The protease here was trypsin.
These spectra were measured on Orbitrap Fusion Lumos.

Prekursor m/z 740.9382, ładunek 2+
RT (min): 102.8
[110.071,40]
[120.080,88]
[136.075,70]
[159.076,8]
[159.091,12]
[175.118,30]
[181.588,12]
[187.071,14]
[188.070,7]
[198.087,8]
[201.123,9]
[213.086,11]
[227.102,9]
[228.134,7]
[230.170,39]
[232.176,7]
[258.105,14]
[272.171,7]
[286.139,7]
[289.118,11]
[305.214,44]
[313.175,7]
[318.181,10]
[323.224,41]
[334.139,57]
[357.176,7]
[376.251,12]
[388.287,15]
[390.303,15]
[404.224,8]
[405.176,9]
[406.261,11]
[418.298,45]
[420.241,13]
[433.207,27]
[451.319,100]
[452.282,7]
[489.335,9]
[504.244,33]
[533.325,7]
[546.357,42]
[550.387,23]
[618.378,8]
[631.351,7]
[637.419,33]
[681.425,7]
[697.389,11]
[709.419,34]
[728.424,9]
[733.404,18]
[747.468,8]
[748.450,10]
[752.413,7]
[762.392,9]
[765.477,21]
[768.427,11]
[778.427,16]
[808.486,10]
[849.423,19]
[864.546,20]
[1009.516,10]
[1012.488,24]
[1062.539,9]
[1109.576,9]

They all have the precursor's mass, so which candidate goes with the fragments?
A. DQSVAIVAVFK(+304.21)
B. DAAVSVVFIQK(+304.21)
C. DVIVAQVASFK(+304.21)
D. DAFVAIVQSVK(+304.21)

Chosen: D (DAFVAIVQSVK(+304.21)).

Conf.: firm
Peaks accounted for: 120.080 = immonium F; 159.076 = a2+; 187.071 = b2+; 305.214 = cleaved tag; 318.181 = int AFV; 334.139 = b3+; 433.207 = b4+; 451.319 = y1+; 504.244 = b5+; 550.387 = y2+; 637.419 = y3+; 747.468 = y4-H2O+; 748.450 = y4-NH3+; 765.477 = y4+; 864.546 = y5+